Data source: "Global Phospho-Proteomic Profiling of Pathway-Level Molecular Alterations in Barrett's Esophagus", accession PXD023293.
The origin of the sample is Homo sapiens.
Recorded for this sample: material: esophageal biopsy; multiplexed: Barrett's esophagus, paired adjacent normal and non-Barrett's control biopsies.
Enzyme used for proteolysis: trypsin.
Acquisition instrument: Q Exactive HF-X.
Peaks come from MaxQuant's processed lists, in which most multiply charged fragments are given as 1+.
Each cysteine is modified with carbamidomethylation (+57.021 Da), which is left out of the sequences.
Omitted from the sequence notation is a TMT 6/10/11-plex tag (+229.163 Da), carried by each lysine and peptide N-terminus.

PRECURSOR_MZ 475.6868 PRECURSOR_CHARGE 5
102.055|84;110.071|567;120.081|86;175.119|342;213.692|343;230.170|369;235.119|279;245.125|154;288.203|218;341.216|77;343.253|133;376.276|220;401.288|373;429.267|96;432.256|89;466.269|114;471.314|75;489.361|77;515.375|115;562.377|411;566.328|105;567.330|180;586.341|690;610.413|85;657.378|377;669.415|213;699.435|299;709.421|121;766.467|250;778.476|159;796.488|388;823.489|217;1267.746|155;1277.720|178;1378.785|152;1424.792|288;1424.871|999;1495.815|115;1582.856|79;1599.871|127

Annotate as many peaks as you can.
110.071 [immonium H]; 230.170 [intact tag]; 341.216 [y4-H2O++]; 343.253 [b1]; 376.276 [y1]; 471.314 [b2]; 562.377 [y3]; 586.341 [b3]; 657.378 [b4]; 669.415 [internal PKVD]; 699.435 [y4]; 766.467 [internal PPKVD]; 778.476 [y5-H2O]; 796.488 [y5]

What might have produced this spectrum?
LQDAVGPPKVDPHSVK, 99%

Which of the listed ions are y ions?
y1, y3, y4 and y5.

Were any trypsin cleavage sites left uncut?
Yes, 1; the enzyme did not cut after K9.

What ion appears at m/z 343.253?
The ion at m/z 343.253 is b1, corresponding to the first residue (L), charge 1+.

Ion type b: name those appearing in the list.
b1, b2, b3 and b4.